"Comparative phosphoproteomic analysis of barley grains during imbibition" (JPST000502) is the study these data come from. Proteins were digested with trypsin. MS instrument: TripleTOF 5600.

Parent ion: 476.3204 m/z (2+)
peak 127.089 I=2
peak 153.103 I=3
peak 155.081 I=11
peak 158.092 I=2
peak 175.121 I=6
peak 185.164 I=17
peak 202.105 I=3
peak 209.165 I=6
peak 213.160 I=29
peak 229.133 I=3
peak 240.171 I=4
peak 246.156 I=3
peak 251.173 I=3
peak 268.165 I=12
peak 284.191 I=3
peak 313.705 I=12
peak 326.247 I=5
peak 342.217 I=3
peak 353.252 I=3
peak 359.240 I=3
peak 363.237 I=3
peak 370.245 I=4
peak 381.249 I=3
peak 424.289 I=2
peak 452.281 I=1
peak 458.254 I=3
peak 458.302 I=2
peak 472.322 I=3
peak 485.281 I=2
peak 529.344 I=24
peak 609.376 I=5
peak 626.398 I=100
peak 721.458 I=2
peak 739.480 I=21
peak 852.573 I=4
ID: VLLPGILAR
Estimated probability: 0.99
PTMs: none
Calculated monoisotopic mass: 950.6277 Da
Error: -1.5 ppm
Explained intensity: 87%
Cleavages seen: 8 of 8
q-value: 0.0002
Peak assignments: 175.121 y1, 246.156 y2, 359.240 y3, 472.322 y4, 529.344 y5, 626.398 y6, 313.705 y6 2+, 739.480 y7, 370.245 y7 2+, 852.573 y8, 213.160 b2, 326.247 b3, 158.092 y1-NH3, 229.133 y2-NH3, 342.217 y3-NH3, 609.376 y6-NH3, 185.164 a2, 155.081 PG internal, 268.165 LPG internal, 381.249 LLPG internal